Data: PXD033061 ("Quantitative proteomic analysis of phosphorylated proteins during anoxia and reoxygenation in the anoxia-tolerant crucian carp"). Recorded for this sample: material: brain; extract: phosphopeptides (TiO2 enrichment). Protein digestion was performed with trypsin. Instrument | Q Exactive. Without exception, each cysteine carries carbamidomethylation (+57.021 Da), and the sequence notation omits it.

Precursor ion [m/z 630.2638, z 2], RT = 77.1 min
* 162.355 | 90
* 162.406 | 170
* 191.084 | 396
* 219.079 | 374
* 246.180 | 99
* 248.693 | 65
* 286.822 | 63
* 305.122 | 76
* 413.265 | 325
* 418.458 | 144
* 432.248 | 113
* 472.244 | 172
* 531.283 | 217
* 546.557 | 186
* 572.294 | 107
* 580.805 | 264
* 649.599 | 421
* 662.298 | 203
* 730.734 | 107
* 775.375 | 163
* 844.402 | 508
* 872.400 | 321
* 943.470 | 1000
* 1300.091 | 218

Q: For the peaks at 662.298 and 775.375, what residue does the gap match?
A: With a residue mass of 113.084, leucine or isoleucine (L/I) matches the gap of 113.077.

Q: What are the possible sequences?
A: SMVS(ph)LDDGEVK (99%)

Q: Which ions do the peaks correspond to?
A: {"y2 +VK": 246.180, "y4 +GE": 432.248, "y6 +DD": 662.298, "y7 +L": 775.375, "b2 +SM": 219.079, "y8-98": 844.402, "y9-98": 943.470, "y9-98^2": 472.244, "a2": 191.084}

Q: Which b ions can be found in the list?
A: b2.

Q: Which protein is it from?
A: Vesicle-associated membrane protein-associated protein B-like isoform X1 (LOC113050272, A0A6P6KAC4, Carassius auratus), residues 156 to 166.

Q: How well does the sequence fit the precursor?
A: The expected m/z is 630.2649, making the error -1.7 ppm.